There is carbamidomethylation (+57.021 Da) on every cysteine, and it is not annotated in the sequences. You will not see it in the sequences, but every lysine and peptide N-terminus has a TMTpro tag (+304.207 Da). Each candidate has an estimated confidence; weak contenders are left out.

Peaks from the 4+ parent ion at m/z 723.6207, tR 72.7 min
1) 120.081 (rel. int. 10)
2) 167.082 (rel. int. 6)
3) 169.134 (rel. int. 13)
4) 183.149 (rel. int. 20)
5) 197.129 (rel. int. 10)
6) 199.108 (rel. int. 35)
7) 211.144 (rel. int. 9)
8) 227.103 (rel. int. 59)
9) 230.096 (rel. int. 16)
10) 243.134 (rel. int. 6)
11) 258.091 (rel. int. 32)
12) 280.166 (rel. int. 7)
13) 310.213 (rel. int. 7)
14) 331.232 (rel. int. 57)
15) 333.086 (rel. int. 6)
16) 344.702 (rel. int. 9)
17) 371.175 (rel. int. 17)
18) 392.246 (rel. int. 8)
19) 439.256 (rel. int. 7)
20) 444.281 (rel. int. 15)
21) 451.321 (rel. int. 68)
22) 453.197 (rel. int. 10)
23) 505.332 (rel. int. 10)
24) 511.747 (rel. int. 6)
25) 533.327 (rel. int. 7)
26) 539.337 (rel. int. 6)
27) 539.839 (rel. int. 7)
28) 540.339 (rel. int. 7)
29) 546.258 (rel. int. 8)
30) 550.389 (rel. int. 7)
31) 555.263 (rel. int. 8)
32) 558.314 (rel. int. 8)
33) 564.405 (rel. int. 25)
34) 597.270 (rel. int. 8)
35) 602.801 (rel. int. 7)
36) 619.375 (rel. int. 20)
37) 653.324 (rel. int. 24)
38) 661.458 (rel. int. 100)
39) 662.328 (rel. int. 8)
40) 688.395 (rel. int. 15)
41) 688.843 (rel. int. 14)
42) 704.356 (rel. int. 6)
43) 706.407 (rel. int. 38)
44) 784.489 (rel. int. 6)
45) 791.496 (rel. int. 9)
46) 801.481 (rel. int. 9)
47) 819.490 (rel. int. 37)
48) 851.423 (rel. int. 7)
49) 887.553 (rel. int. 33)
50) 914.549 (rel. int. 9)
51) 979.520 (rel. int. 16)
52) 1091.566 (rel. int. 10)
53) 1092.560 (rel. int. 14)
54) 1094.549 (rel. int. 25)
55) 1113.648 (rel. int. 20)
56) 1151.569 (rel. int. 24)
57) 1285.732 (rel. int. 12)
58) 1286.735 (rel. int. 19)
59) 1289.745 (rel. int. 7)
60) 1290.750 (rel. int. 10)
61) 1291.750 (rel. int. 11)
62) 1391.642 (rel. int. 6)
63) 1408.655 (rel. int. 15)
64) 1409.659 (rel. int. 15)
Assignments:
  661.458 y3
  451.321 y1
  227.103 PE internal
  331.232 y3++
  706.407 b4
  819.490 b5
  199.108 PE-CO internal
  887.553 y5
  258.091 PC internal
  564.405 y2
  1094.549 b7
  1151.569 b8
  619.375 b3
  183.149 LP-CO internal
  1113.648 y7
  371.175 PCL internal
  979.520 b6
  230.096 PC-CO internal
  1409.659 b10 13C
  688.395 b4-H2O
  1408.655 b10
  444.281 y5++
  505.332 b2
  453.197 PEPE internal
  211.144 LP internal
  791.496 a5
  801.481 b5-H2O
  597.270 PCLPE internal
  392.246 b1
  333.086 CDG internal
Likeliest peptide: SLNSLCDGPCPCLPEPEPLK
Confidence: high
Runners-up: n/a
Modifications: only the fixed ones; Molecular formula: C112[13C]14H205N27[15N]4O39S3; Monoisotopic mass: 2890.4524 Da; Matched intensity: 71%; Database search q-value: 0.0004; Species: Mus musculus

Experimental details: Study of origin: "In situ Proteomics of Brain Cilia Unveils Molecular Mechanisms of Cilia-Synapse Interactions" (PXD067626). In terms of species, the sample is from Mus musculus. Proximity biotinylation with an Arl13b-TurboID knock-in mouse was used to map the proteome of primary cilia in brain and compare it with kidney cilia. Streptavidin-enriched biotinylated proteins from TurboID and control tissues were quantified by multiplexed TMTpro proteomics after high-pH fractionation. Conditions of this sample: extract: streptavidin-enriched biotinylated proteins; fraction: fraction 6. Protein digestion was performed with trypsin. Fragmentation = HCD.